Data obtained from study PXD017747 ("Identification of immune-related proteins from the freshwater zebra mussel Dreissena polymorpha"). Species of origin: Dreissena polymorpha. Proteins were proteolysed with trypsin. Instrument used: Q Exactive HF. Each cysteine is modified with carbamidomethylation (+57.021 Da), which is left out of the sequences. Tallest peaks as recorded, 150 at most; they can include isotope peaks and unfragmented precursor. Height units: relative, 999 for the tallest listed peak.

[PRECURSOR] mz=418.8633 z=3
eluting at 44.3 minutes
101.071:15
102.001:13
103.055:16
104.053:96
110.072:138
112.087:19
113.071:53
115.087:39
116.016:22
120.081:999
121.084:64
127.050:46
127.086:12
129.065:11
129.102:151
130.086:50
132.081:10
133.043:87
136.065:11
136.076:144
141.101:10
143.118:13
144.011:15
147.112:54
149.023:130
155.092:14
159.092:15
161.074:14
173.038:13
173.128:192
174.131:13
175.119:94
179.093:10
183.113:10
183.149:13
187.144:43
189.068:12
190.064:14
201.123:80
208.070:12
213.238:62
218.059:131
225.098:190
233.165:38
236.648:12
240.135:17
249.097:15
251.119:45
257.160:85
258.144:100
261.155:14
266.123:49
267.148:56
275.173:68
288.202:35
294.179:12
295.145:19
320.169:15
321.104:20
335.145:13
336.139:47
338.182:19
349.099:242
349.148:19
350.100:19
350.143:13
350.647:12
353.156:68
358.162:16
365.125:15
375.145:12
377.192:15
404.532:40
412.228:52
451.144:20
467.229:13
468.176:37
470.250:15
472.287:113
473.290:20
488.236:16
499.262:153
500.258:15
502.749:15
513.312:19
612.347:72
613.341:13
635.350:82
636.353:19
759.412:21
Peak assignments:
147.112	y1 +K
275.173	y2 +Q
412.228	y3 +H
499.262	y4 +S
612.347	y5 +I
759.412	y6 +F
218.059	b2 +CG
349.099	b3 +M
129.102	y1-H2O
130.086	y1-NH3
257.160	y2-H2O
258.144	y2-NH3
133.043	a1
190.064	a2
321.104	a3
161.074	internal-GM-CO
173.128	internal-IS-CO
183.113	internal-IS-H2O
189.068	internal-GM
201.123	internal-IS
225.098	internal-SH
266.123	internal-HQ
267.148	internal-FF-CO
295.145	internal-FF
320.169	internal-ISH-H2O
335.145	internal-SHQ-H2O
336.139	internal-GMF
338.182	internal-ISH
353.156	internal-SHQ
101.071	imm(Q)
104.053	imm(M)
110.072	imm(H)
120.081	imm(F)
121.084	imm(F) 13C
174.131	internal-IS-CO 13C
350.100	b3 13C
Candidate: CGMFFISHQK
Chance of being right: 99%
Elemental formula: C56H83N15O14S2; Calculated monoisotopic mass: 1253.5685 Da; Mass error: -0.4 ppm; Explained intensity: 69%; Backbone bonds with an ion: 8 of 9; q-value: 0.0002; Residues whose order the peaks leave open: C1-G2